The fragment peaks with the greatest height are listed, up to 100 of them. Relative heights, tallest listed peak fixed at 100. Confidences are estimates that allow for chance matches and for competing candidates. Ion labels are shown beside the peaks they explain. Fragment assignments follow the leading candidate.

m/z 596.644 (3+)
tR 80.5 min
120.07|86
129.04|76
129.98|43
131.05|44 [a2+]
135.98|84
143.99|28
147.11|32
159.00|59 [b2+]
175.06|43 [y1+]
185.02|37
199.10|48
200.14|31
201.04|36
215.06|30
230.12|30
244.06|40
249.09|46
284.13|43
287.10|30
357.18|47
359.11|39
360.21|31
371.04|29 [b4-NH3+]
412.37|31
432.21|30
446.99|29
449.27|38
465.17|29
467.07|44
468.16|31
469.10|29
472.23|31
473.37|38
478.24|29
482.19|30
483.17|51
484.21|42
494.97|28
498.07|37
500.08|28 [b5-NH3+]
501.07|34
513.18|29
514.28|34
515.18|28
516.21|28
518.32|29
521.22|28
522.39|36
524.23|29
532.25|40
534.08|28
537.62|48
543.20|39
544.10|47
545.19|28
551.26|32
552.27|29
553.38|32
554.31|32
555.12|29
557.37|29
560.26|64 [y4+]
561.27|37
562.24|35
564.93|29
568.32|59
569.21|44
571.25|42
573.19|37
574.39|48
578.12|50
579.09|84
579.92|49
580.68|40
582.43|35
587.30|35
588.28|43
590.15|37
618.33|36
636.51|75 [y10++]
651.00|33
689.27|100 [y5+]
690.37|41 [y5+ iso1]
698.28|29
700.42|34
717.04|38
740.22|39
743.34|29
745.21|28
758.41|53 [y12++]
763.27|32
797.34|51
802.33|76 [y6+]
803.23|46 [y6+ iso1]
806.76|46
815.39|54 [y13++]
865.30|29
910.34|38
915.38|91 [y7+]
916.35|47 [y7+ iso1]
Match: GTNDELNELLESLK[+57.0215]R
Conf.: 90%
Mods: carbamidomethylation on K14; Calculated mass: 1786.9061 Da; Share of listed intensity explained: 21%; Bond coverage: 8 of 14; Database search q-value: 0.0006; Observed mass: 1786.910 Da; Stretches of unproven order: G1-T2, D4-E5, L6-E8, S12-K14

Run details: Source organism: Exaiptasia diaphana. Conditions of this sample: material: host tissue fraction (symbionts removed). Proteolytic enzyme: trypsin. Instrument: Orbitrap Fusion Lumos, HCD. MS2 resolution: low (0.5 m/z tolerance).